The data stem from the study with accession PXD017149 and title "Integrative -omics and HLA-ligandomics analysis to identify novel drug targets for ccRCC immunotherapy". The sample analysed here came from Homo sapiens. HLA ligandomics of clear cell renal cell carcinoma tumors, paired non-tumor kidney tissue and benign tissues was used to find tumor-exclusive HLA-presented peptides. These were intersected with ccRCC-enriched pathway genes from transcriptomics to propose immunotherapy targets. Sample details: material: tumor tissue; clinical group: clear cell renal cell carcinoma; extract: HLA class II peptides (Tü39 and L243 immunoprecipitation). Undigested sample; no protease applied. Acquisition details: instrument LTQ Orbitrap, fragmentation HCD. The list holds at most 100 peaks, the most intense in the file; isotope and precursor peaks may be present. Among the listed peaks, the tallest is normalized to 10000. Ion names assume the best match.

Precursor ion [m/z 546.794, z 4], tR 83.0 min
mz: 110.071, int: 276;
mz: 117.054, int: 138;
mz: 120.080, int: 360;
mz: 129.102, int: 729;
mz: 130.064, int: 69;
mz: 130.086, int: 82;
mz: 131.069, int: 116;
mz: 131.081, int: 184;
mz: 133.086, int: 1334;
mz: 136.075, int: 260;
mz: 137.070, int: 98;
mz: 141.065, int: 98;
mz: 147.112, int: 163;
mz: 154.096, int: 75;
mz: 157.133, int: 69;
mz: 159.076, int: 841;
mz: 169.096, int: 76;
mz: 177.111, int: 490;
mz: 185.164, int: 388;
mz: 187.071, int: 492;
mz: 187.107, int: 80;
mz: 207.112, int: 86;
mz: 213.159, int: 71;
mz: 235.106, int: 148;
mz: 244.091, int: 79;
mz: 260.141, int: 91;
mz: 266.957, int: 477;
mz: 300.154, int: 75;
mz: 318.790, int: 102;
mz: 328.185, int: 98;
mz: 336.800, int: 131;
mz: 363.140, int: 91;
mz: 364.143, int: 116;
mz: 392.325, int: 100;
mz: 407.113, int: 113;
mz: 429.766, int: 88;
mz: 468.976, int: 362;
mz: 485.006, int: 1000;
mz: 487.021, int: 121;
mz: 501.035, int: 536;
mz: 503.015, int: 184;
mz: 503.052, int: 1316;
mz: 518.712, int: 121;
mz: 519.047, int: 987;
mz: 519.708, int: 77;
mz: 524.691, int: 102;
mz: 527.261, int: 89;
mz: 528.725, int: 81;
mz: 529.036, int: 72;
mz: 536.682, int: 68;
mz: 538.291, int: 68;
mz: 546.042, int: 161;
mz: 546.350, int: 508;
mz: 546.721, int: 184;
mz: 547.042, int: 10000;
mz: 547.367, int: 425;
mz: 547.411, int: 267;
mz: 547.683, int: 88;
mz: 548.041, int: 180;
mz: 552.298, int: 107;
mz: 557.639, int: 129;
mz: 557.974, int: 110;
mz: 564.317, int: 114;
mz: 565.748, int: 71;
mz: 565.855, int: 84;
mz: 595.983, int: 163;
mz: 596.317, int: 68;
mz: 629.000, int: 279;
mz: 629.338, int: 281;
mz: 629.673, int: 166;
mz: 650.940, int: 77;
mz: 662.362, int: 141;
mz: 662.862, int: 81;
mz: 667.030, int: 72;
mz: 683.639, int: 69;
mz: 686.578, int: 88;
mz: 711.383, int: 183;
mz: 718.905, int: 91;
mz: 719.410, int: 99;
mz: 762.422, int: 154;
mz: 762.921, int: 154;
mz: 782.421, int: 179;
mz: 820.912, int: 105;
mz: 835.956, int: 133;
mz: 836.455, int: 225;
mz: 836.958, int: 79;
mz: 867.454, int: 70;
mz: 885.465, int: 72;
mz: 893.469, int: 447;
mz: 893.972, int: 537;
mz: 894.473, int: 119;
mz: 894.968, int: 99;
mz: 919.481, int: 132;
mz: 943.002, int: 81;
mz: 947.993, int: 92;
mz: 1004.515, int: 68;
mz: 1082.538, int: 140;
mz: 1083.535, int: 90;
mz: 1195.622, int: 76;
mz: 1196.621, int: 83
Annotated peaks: imm. H = 110.071; imm. F = 120.080; y1-H2O = 129.102; y1-NH3 = 130.086; imm. Y = 136.075; y1 = 147.112; a2 = 159.076; b2 = 187.071; b3 = 300.154; internal-LVD = 328.185; y14(3+) = 557.639; y14(3+)+i = 557.974; y5 = 564.317; y15(3+) = 595.983; y15(3+)+i = 596.317; y16(3+) = 629.000; y16(3+)+i = 629.338; y16(3+)+2i = 629.673; y11(2+) = 662.362; y11(2+)+i = 662.862; y6 = 711.383; y12(2+) = 718.905; y12(2+)+i = 719.410; y13(2+) = 762.422; y13(2+)+i = 762.921; y7 = 782.421; y14(2+) = 835.956; y14(2+)+i = 836.455; y14(2+)+2i = 836.958; y15(2+) = 893.469; y15(2+)+i = 893.972; y15(2+)+2i = 894.473; y15(2+)+3i = 894.968; y8 = 919.481; y16(2+) = 943.002; y9 = 1082.538; y9+i = 1083.535; y10 = 1195.622; y10+i = 1196.621
Proposed sequence: DALVDFSLKLYHAFSAMKK (99%)
Molecular formula: C102H158N24O27S
Protein: Plasma protease C1 inhibitor (SERPING1, P05155)
Species: Homo sapiens
Precursor neutral mass: 2183.147 Da
Order not shown by the fragments: D1-A2, S15-K18